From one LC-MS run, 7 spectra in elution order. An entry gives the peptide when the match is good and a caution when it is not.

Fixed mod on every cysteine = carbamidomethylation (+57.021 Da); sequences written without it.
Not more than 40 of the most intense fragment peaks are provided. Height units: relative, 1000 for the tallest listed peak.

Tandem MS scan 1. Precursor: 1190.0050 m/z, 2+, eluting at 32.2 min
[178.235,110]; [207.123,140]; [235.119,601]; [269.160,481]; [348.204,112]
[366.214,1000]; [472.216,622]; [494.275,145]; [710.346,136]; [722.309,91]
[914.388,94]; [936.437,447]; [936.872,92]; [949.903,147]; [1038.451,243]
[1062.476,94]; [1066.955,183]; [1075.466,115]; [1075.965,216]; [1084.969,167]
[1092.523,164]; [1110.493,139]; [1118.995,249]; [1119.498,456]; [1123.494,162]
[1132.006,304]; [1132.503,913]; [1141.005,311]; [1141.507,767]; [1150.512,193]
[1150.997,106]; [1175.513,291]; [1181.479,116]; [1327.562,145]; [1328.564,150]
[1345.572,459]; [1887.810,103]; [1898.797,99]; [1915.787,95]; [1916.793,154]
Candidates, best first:
- RAEDSYTSQHTS[Phospho]PESEGAPHL (90%)
- RAEDSYTSQHT[Phospho]SPESEGAPHL (10%)
Mods: phosphorylation on S12; Formula: C95H144N29O41P; Intensity explained: 62%; Cleavages seen: 9 of 20; Protein: Epidermal growth factor receptor kinase substrate 8-like protein 2 (Eps8l2, Q99K30); Order not shown by the fragments: R1-D4, S5-Y6, T7-Q9, T11-S12, P13-E14, S15-E16, G17-A18, H20-L21
Peaks accounted for, assuming the first:
mz,ion
366.214,y3
1141.507,precursor-H3PO4++ 13C
472.216,b4
235.119,int(PH)
269.160,y2
1345.572,b12-H3PO4
936.437,y9
1141.005,precursor-H3PO4++
1175.513,b10
1038.451,b9
1075.965,b20-H3PO4++ 13C
1916.793,b18-H3PO4 13C
494.275,y5
207.123,int(PH-CO)
710.346,y7
1181.479,precursor-NH3++
1075.466,b20-H3PO4++
348.204,y3-H2O
1915.787,b18-H3PO4
722.309,b6

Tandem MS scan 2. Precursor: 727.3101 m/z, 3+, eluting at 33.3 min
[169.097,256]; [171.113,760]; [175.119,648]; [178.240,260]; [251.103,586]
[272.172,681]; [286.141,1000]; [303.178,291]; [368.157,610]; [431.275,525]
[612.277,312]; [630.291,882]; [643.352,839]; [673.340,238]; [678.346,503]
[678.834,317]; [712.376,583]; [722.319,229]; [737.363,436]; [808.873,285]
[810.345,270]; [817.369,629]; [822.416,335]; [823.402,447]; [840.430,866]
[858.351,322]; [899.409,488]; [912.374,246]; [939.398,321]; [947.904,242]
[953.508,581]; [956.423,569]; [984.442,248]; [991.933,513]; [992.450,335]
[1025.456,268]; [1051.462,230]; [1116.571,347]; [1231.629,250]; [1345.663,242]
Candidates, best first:
- VADYCENNYIQS[Phospho]PDKQR (99%)
Mods: phosphorylation on S12; Formula: C88H135N26O35PS; Intensity explained: 51%; Cleavages seen: 7 of 16; Protein: Abl interactor 2 (Abi2, P62484); Order not shown by the fragments: V1-A2, Y4-Q11, P13-D14
Peaks accounted for:
mz,ion
286.141,b3
840.430,y7-H3PO4
643.352,y5
171.113,b2
175.119,y1
817.369,y13-H3PO4++
712.376,y6-H3PO4
953.508,y8-H3PO4
956.423,y15-H3PO4++
431.275,y3
991.933,y16-H3PO4++
737.363,y12-H3PO4++
1116.571,y9-H3PO4
303.178,y2
810.345,y6
947.904,y14++

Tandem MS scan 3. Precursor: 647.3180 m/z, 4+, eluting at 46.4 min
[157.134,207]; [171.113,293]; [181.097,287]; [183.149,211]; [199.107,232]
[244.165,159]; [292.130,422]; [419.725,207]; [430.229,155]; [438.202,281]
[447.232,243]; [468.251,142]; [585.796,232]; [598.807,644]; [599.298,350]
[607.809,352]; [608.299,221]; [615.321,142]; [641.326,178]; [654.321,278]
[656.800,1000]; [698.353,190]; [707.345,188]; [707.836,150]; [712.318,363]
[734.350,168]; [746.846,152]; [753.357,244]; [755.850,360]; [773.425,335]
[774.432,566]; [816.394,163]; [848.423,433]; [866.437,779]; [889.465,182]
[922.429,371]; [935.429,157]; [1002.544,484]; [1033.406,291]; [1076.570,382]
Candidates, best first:
- ALEQSHSLPLPTPSSTS[Phospho]PTKGNTR (50%)
- ALEQSHSLPLPTPSS[Phospho]TSPTKGNTR (20%)
- ALEQSHSLPLPTPSST[Phospho]SPTKGNTR (10%)
- ALEQSHSLPLPTPS[Phospho]STSPTKGNTR (10%)
Protein: Guanine nucleotide exchange factor DBS (Mcf2l, Q64096)
Peaks accounted for, assuming the first:
mz,ion
656.800,y12++
866.437,b8
848.423,b8-H2O
1076.570,b10
755.850,y14++
607.809,y12-H3PO4++
773.425,y7
171.113,int(PT-CO)
181.097,int(PT-H2O)
438.202,y12+++
753.357,b7
447.232,y4
199.107,int(PT)
157.134,a2
746.846,y14-H2O++

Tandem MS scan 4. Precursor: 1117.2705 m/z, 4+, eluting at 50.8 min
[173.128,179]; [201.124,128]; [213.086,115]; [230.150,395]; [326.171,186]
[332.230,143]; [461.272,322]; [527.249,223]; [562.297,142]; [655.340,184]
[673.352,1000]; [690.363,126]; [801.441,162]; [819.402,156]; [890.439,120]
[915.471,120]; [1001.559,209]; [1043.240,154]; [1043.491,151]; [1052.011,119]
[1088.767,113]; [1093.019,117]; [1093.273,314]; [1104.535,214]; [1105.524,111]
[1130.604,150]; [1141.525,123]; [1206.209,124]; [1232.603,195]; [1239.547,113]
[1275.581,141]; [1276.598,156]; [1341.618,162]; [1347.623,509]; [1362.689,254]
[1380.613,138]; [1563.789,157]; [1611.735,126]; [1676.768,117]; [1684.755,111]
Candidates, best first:
- VTKPDLVHQEAVDKEESYES[Phospho]SGEHESLTMESLKPDEGKK (25%)
- VTKPDLVHQEAVDKEES[Phospho]YESSGEHESLTMESLKPDEGKK (20%)
- VTKPDLVHQEAVDKEESYESS[Phospho]GEHESLTMESLKPDEGKK (20%)
- VTKPDLVHQEAVDKEESYESSGEHES[Phospho]LTMESLKPDEGKK (20%)
Protein: Microtubule-associated protein 2 (Map2, P20357)
Peaks accounted for, assuming the first:
mz,ion
673.352,y6
230.150,int(TK)
461.272,y4
1362.689,y12
527.249,int(PDEGK)
1001.559,y9
326.171,int(PDL)
655.340,y6-H2O
173.128,a2
801.441,y7
1130.604,y10
332.230,y3
562.297,int(PDLVH)
1275.581,y23-H3PO4++
201.124,b2
213.086,int(PD)

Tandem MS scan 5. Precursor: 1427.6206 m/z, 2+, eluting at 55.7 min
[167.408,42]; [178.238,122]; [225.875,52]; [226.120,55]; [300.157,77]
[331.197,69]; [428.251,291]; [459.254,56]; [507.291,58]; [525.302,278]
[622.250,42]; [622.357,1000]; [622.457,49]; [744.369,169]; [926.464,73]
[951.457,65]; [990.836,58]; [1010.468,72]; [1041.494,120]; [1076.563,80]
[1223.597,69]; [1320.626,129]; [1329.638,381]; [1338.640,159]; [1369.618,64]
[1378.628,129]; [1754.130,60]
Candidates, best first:
- FPVREDLS[Phospho]DVT[Phospho]DEDTGPAQPPPPSK (85%)
Mods: phosphorylation on S8 and phosphorylation on T11; Formula: C117H182N30O49P2; Intensity explained: 64%; Cleavages seen: 7 of 24; Protein: Rab-like protein 6 (Rabl6, Q5U3K5); Order not shown by the fragments: F1-D6, L7-D12, E13-D14, T15-Q19, P23-K25
Peaks accounted for:
mz,ion
622.357,y6
428.251,y4
525.302,y5
744.369,b6
1320.626,y13
1378.628,precursor-H3PO4++
1041.494,b9-H3PO4
1076.563,y11
926.464,b8-H3PO4
331.197,y3
507.291,y5-H2O
226.120,int(QP)

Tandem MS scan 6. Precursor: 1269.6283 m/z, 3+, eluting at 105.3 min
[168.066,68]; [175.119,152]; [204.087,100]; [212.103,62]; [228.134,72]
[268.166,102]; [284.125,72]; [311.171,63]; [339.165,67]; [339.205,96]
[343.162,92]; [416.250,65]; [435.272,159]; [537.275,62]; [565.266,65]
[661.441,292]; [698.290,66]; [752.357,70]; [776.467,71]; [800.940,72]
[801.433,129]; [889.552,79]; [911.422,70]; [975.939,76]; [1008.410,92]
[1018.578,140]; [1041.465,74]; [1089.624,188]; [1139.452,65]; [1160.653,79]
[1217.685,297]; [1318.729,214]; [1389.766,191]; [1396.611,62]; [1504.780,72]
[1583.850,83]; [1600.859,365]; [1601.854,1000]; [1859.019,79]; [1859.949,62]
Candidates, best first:
- PVAATNS[Phospho]ESAMQQVLDNLGSLPNATGAAELDLIFLR (45%)
- PVAAT[Phospho]NSESAMQQVLDNLGSLPNATGAAELDLIFLR (25%)
- PVAATNSES[Phospho]AMQQVLDNLGSLPNATGAAELDLIFLR (20%)
Protein: MAGUK p55 subfamily member 2 (Mpp2, Q9WV34)
Peaks accounted for, assuming the first:
mz,ion
1600.859,y15
1217.685,y11
661.441,y5
1318.729,y12
1389.766,y13
1089.624,y9
435.272,y3
175.119,y1
1018.578,y8
268.166,b3
339.205,b4
1008.410,b10
343.162,int(LDN)
1583.850,y15-NH3
889.552,y7
1160.653,y10
1041.465,b11-H3PO4
228.134,int(QV)
800.940,y15++
776.467,y6
752.357,b8-H3PO4
1139.452,b11
537.275,b6-NH3
212.103,int(PN)

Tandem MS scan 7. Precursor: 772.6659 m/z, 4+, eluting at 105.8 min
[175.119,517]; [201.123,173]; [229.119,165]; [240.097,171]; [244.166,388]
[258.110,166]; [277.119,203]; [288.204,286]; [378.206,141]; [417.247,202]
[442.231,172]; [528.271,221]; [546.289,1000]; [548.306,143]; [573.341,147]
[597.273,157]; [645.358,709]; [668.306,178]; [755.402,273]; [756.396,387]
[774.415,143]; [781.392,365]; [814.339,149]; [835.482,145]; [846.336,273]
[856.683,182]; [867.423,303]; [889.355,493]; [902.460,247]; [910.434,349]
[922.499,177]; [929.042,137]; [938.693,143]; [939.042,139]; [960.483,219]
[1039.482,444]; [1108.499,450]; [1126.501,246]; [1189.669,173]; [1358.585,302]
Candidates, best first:
- GLIDGVVEADLVEALQEFGPISYVVVMPK (60%)
Peaks accounted for:
mz,ion
244.166,y2
922.499,y8
1189.669,y11
573.341,y5
835.482,y7

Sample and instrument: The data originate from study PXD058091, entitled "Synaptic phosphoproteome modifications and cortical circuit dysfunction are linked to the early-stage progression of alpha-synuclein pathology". Organism: Mus musculus. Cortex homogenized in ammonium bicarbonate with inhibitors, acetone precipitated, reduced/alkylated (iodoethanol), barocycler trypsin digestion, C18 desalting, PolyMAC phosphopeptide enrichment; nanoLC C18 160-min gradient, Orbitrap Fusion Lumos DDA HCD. The digest was prepared with trypsin. Instrument: Orbitrap Fusion Lumos (fragmentation by HCD).